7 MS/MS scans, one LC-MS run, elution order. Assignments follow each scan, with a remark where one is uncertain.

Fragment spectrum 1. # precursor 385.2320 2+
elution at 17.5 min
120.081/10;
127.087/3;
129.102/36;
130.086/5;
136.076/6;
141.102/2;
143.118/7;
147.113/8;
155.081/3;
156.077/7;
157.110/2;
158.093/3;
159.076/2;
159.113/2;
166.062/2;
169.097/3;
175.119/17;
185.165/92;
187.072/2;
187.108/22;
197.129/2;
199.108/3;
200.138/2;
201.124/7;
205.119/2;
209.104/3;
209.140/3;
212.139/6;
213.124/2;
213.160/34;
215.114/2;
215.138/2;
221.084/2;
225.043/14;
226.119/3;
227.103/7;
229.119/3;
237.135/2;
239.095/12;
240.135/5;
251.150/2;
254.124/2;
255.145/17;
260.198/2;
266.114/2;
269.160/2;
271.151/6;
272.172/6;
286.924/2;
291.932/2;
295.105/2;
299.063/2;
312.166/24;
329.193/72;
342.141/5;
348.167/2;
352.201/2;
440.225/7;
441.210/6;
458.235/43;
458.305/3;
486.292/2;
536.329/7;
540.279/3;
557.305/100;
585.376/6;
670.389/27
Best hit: VLVEGPR 99%
Peak assignments: 127.087 int. GP-CO, 155.081 int. GP, 157.110 y1-H2O, 158.093 y1-NH3, 159.076 int. EG-CO, 175.119 y1, 185.165 a2, 187.072 int. EG, 201.124 int. VE-CO, 213.160 b2, 229.119 int. VE, 255.145 y2-NH3, 272.172 y2, 312.166 y3-NH3, 329.193 y3, 440.225 y4-H2O, 441.210 y4-NH3, 458.235 y4, 540.279 y5-NH3, 557.305 y5, 670.389 y6

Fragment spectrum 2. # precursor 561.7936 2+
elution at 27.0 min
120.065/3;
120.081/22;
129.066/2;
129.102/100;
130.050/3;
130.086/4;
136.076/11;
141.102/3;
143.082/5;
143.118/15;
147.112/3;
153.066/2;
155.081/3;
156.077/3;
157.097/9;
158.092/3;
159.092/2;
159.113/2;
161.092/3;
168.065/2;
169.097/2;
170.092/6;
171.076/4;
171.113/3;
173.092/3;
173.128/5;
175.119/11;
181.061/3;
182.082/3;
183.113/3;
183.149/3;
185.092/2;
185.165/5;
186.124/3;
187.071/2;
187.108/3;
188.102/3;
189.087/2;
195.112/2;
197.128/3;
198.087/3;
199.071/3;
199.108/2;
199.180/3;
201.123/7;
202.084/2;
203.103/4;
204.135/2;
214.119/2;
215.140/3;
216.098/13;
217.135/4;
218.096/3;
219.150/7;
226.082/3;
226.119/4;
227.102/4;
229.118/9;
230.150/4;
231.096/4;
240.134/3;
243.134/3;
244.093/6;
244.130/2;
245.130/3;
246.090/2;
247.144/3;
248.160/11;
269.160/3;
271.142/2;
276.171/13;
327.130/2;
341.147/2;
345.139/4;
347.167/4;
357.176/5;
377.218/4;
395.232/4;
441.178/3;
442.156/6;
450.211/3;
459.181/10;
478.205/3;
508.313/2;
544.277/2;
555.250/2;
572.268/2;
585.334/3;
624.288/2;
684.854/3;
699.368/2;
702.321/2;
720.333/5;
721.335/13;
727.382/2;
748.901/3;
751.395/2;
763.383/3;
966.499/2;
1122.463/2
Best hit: GVNTNEIFKT 85%
Peak assignments: 120.065 y1, 120.081 Imm-F, 129.102 a2, 157.097 b2, 230.150 y2-H2O, 248.160 y2, 271.142 b3, 327.130 int. TNE-H2O, 345.139 int. TNE, 357.176 int. NEI, 377.218 y3-H2O, 395.232 y3, 459.181 int. NTNE, 508.313 y4, 751.395 y6, 966.499 y8

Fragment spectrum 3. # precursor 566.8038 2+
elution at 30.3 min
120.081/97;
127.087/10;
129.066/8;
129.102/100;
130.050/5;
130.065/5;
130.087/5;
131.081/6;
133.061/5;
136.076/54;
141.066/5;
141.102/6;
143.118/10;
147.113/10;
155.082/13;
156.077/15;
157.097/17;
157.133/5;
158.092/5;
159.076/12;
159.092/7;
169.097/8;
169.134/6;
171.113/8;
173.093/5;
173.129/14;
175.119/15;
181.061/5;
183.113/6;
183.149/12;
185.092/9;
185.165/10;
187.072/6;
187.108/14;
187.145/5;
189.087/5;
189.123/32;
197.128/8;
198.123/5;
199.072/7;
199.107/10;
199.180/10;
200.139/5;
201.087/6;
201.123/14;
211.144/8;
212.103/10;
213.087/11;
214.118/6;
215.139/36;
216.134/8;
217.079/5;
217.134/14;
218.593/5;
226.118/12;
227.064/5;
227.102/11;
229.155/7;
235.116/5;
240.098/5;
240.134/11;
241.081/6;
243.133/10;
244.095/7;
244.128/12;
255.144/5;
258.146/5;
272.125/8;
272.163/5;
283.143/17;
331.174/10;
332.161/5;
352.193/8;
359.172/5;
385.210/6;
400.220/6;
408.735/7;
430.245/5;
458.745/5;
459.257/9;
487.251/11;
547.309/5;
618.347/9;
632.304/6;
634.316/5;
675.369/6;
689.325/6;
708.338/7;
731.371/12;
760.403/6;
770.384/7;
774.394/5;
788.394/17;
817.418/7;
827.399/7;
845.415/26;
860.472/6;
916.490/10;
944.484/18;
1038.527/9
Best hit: VGGPFSKDGVIG 99%
Peak assignments: 120.081 Imm-F, 129.102 a2, 157.097 b2, 171.113 y2-H2O, 189.123 y2, 212.103 int. GGP, 214.118 b3, 272.125 int. DGV, 332.161 int. PFS, 359.172 int. GGPF, 385.210 int. DGVI, 400.220 int. KDGV, 632.304 int. PFSKDG, 675.369 y7, 760.403 a8, 770.384 b8-H2O, 788.394 b8, 817.418 a9, 827.399 b9-H2O, 845.415 b9, 916.490 a10, 944.484 b10

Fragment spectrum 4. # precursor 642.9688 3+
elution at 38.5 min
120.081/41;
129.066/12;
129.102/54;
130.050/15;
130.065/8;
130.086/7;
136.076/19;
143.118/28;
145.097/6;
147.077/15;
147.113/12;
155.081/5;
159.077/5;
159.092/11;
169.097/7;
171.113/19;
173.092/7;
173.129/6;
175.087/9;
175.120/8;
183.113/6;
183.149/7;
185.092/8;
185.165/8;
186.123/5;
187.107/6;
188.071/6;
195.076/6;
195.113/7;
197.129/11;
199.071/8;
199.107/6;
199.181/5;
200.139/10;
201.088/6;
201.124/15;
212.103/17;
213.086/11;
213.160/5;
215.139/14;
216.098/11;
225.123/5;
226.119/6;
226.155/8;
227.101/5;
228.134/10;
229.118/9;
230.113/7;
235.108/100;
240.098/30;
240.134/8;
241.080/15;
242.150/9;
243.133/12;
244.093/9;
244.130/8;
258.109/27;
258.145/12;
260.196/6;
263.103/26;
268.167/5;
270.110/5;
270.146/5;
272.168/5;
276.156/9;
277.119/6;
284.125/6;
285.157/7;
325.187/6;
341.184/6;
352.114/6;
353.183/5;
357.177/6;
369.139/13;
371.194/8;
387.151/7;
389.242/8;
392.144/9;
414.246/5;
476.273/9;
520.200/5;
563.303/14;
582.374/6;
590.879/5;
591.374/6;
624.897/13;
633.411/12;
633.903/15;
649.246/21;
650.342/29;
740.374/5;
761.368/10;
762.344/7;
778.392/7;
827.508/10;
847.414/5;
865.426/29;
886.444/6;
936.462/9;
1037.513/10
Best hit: DFEQEIQTASQSSSLEK 99%
Peak assignments: 120.081 Imm-F, 129.102 y1-H2O, 130.065 y2-NH3(2+), 130.086 y1-NH3, 147.113 y1, 235.108 a2, 258.145 y2-H2O, 263.103 b2, 276.156 y2, 353.183 int. QEI-H2O, 369.139 int. EQE-H2O, 371.194 int. QEI, 387.151 int. EQE, 389.242 y3, 392.144 b3, 476.273 y4, 520.200 b4, 563.303 y5, 649.246 b5, 650.342 y6, 761.368 y7-NH3, 778.392 y7, 847.414 y8-H2O, 865.426 y8, 936.462 y9, 1037.513 y10

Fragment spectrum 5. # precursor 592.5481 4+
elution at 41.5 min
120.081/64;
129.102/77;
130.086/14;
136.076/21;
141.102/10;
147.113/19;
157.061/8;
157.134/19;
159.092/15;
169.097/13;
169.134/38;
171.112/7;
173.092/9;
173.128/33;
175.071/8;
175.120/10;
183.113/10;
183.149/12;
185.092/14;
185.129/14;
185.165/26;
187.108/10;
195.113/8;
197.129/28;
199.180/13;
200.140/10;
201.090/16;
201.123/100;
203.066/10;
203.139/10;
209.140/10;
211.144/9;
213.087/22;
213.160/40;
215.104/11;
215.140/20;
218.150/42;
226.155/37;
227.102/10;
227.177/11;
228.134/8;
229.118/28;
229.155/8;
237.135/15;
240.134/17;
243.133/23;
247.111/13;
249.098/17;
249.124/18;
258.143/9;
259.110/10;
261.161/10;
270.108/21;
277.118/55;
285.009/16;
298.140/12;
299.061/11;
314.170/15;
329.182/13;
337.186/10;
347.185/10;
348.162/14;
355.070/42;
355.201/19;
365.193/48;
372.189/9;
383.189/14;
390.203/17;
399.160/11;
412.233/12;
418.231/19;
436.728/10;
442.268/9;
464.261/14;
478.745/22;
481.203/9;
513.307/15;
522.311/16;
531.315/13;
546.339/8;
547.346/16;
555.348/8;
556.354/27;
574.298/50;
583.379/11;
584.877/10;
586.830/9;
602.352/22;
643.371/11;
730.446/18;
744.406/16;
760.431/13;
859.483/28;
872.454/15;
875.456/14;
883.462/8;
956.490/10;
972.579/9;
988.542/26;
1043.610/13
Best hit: VQHVEDGDSDLEAIEKAIAEAK 99%
Peak assignments: 129.102 y1-H2O, 130.086 y1-NH3, 147.113 y1, 200.140 a2, 201.123 y2-NH3, 218.150 y2, 228.134 b2, 314.170 int. LEA, 329.182 y3-H2O, 347.185 b3-H2O, 365.193 b3, 418.231 y4, 442.268 int. AIEK, 464.261 b4, 481.203 int. HVED, 513.307 y5-H2O, 522.311 y10(2+), 531.315 y5, 586.830 y11(2+), 602.352 y6, 643.371 y12(2+), 730.446 y7, 744.406 y14(2+), 859.483 y8, 972.579 y9, 1043.610 y10

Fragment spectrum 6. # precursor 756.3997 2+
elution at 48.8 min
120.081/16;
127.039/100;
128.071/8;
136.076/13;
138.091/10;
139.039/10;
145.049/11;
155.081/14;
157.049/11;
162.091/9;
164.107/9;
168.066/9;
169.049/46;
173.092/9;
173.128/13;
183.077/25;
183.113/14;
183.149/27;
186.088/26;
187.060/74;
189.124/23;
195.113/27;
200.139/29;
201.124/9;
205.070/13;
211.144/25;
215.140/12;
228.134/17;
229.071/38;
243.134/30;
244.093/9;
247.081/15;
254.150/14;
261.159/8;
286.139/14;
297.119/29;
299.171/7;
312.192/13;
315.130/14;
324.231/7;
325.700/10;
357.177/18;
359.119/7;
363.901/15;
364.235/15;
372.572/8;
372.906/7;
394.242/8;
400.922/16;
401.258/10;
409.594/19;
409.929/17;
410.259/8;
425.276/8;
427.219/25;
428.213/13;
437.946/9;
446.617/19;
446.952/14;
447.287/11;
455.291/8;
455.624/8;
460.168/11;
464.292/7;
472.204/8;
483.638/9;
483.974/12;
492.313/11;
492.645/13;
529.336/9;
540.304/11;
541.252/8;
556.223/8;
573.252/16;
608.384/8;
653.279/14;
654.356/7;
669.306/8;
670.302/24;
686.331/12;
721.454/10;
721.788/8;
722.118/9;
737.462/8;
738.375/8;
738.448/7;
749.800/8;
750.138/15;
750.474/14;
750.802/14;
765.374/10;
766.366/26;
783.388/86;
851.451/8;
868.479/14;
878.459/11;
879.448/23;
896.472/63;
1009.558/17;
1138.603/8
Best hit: LPITDNELIEANLG 99%
Peak assignments: 183.149 a2, 189.124 y2, 211.144 b2, 286.139 y3-NH3, 297.119 int. EAN-H2O, 299.171 int. ANL, 312.192 int. PIT, 315.130 int. EAN, 324.231 b3, 357.177 y4-NH3, 359.119 int. DNE, 425.276 b4, 427.219 int. PITD, 428.213 int. IEAN, 460.168 int. TDNE, 472.204 int. DNEL, 540.304 b5, 670.302 int. PITDNE, 765.374 b7-H2O, 766.366 b7-NH3, 783.388 b7, 868.479 a8, 878.459 b8-H2O, 879.448 b8-NH3, 896.472 b8, 1009.558 b9, 1138.603 b10

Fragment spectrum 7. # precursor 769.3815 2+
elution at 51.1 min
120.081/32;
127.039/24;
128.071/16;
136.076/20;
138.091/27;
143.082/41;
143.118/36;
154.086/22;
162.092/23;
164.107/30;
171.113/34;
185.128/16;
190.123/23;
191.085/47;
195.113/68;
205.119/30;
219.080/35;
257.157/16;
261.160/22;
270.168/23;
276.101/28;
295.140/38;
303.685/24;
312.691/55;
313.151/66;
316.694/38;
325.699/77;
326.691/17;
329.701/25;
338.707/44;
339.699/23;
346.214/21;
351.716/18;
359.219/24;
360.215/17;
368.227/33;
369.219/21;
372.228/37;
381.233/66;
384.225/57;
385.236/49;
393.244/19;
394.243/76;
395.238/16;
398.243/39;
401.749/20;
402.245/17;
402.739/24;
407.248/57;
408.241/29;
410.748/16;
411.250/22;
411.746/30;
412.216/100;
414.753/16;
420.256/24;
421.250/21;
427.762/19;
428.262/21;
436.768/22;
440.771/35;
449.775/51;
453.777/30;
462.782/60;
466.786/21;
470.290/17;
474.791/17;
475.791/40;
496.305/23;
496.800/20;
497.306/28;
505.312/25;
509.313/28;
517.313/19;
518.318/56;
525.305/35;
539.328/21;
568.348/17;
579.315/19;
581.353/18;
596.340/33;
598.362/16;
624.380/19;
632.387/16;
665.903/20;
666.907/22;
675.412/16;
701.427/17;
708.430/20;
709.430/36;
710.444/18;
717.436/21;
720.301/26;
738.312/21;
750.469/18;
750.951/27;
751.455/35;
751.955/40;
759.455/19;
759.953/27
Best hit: no peptide assigned

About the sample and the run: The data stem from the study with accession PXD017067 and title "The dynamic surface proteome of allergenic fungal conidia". The sample: organism: Alternaria alternata; material: resting conidia. Protein cleavage by trypsin. The mass spectrometer used for acquisition was Q Exactive.